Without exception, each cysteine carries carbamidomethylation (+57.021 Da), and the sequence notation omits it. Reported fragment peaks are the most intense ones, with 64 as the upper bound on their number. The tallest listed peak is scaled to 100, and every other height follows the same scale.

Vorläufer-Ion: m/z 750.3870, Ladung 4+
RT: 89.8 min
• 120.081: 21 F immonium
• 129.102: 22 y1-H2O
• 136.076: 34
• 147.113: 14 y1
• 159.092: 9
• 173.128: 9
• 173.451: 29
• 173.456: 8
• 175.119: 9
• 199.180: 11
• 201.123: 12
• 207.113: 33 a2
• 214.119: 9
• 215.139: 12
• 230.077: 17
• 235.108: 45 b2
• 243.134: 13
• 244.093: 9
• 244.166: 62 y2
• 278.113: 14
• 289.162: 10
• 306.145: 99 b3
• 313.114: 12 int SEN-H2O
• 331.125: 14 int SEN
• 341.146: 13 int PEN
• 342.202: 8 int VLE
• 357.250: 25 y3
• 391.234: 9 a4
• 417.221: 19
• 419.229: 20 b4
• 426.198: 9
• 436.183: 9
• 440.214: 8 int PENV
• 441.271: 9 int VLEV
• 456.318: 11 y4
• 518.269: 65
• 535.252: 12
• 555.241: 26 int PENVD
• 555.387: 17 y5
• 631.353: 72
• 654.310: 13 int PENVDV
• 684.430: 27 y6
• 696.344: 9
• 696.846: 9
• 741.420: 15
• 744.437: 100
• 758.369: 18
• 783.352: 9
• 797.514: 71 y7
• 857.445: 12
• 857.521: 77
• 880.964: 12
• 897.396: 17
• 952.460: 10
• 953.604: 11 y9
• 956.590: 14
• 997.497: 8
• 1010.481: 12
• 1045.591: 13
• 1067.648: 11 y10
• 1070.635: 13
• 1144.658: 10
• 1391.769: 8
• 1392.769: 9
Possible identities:
#1 SFALPENVDVENIEASSENGVLEVVLPK	probable
Modified residues: none
Elemental formula: C132H212N32O47
Calculated monoisotopic mass: 2997.5183 Da
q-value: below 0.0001
Protein: Heat shock protein Hsp20 (SMUL_0547, A0AA86AL32)
Residues the ladder does not order: S1-F2, P5-E18, G20-V21

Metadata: The study covers Sulfurospirillum multivorans and Sulfurospirillum cavolei NBRC 109482. The sample: material: cells; extract: crude extract, short SDS gel cleanup. For digestion, trypsin was used. Mass spectrometer: Orbitrap Fusion. Fragmentation method: HCD.